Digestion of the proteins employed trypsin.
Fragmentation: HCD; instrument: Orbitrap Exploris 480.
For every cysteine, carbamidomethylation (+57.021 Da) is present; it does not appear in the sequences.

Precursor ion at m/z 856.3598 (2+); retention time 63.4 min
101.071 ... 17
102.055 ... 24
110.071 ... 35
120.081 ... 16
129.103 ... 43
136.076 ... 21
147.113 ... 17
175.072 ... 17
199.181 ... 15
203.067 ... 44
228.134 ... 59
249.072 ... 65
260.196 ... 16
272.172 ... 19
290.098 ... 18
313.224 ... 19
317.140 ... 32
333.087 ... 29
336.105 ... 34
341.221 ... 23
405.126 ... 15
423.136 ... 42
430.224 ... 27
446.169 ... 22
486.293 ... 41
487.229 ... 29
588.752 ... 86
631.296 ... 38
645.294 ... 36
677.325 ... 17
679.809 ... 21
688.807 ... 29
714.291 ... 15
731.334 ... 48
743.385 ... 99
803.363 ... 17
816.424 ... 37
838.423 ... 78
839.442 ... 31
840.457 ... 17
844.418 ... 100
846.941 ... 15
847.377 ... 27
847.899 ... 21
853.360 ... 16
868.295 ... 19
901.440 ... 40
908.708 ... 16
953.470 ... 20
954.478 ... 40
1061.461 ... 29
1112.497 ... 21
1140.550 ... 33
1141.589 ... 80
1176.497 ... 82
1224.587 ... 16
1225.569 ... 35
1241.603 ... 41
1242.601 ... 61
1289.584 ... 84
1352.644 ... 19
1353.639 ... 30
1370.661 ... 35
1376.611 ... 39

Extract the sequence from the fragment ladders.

At charge 2+, a precursor m/z of 856.3598 gives a neutral mass of 1710.705 Da.

y series, reading in from the C-terminus, initial value water plus a proton (19.018):
y2 249.072: +230.054 = perhaps D + D
y3 336.105: +87.033 = S
y4 423.136: +87.031 = S
y 868.295: +445.159 = a gap, left open
MH+ - last y ion: 843.42 = a gap, left open

b series | from N-terminus | start H+ (1.007):
b2 317.140: +316.133 = a gap that could be C(+57.02) + R
b3 430.224: +113.084 = L/I
b 731.334: +301.110 = a gap that could be D + W
b 844.418: +113.084 = L/I
b 901.440: +57.022 = G
b 1061.461: +160.021 = C(+57.02)
b 1176.497: +115.036 = D
b 1289.584: +113.087 = L/I
b 1376.611: +87.027 = S
What remains between the final b ion and the whole peptide (MH+, less water)? 317.09 = a gap, left open

Putting the steps together: [gap 316.133]L[gap 301.110]LGCDLSS[gap 230.054]. This is not a full sequence. Any L could be I.

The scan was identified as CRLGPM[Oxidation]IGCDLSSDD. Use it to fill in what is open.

316.133 Da is C[Carbamidomethyl]R, whose residues add up to 316.132.
301.110 Da is GPM[Oxidation], whose residues add up to 301.110.
230.054 Da is DD, whose residues add up to 230.054.
The whole peptide comes to 1710.701 Da, against 1710.705 measured.

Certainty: very high
Marked peaks:
* 844.418 = b7
* 588.752 = b10(2+)
* 1289.584 = b11
* 1176.497 = b10
* 249.072 = y2
* 731.334 = b6
* 423.136 = y4
* 901.440 = b8
* 1376.611 = b12
* 816.424 = a7
* 645.294 = b11(2+)
* 336.105 = y3
* 317.140 = b2
* 1061.461 = b9
* 688.807 = b12(2+)
* 333.087 = internal-GCD
* 430.224 = b3
* 446.169 = internal-IGCD
* 679.809 = b12-H2O(2+)
* 1112.497 = b10-CH4SO
* 868.295 = y8
* 290.098 = internal-SSD
* 405.126 = y4-H2O